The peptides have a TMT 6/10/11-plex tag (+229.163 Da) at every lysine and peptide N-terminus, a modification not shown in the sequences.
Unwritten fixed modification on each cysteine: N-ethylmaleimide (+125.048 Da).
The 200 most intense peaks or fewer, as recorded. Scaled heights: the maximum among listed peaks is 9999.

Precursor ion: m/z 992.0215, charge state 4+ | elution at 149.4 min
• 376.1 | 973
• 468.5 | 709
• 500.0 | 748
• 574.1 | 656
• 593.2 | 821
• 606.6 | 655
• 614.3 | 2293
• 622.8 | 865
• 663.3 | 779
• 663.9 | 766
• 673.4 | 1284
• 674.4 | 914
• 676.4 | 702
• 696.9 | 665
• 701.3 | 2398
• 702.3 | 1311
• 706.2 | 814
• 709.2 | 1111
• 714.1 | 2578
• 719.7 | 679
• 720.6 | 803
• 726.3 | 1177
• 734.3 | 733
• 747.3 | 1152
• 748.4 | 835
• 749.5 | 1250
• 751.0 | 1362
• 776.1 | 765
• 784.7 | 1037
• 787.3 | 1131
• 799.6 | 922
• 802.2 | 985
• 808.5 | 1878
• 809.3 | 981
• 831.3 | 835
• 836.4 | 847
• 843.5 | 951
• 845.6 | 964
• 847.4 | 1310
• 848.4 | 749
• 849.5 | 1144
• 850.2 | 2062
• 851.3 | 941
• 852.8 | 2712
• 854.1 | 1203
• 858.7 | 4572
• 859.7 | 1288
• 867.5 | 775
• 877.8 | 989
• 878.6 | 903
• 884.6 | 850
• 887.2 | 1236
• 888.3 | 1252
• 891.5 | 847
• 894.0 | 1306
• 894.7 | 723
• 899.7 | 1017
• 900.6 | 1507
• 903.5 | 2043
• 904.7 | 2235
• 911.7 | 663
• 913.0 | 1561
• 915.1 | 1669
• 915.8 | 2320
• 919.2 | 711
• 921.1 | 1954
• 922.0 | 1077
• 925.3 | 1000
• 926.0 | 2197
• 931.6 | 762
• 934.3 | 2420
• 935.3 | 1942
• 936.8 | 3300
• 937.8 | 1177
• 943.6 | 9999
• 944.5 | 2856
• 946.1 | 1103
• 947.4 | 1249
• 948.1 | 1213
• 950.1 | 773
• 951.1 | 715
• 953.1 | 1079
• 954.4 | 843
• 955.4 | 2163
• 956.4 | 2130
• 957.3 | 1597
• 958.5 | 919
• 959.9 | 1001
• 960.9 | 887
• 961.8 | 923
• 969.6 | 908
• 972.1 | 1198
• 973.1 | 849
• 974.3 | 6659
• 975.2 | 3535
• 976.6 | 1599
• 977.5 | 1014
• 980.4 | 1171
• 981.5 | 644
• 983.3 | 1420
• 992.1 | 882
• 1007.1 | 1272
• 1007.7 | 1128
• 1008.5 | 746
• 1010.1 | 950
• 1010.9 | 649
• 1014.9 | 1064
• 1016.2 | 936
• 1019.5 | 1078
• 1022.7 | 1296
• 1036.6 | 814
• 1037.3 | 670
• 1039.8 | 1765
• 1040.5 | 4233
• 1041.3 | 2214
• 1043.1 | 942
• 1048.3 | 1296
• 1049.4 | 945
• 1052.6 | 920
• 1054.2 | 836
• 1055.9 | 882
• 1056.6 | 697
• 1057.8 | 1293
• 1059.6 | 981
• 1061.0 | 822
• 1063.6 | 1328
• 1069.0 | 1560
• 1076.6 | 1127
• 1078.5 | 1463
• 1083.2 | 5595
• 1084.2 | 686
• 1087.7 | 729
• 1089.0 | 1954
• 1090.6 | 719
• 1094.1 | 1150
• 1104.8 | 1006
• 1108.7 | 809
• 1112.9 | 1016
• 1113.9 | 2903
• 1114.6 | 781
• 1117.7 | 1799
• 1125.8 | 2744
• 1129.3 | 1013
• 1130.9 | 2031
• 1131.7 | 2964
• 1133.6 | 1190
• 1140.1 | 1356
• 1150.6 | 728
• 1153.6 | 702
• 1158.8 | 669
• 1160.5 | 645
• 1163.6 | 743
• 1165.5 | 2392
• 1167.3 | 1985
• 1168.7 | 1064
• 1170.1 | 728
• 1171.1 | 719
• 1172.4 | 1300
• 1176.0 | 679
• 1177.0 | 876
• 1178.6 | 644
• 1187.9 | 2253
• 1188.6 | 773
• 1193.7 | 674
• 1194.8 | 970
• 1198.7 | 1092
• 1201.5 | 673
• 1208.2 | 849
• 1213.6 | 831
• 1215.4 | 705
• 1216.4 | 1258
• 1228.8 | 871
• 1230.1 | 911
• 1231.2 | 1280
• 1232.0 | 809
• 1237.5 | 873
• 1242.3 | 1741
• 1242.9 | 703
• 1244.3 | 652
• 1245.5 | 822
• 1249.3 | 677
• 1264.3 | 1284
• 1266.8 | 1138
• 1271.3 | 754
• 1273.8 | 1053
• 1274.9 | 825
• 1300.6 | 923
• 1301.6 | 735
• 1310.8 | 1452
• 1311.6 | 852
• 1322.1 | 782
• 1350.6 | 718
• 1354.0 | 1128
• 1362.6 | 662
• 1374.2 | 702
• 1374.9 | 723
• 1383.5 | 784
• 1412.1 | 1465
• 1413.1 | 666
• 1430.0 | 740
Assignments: -
Best candidate: no peptide assigned
Observed mass: 3964.057 Da

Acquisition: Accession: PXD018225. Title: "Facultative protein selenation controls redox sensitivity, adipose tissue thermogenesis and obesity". Sampled organism(s): Mus musculus. Protease for the digest: trypsin. Instrument and fragmentation method: LTQ Orbitrap Velos, CID. Fragments were measured at unit resolution, so match them within 0.5 m/z.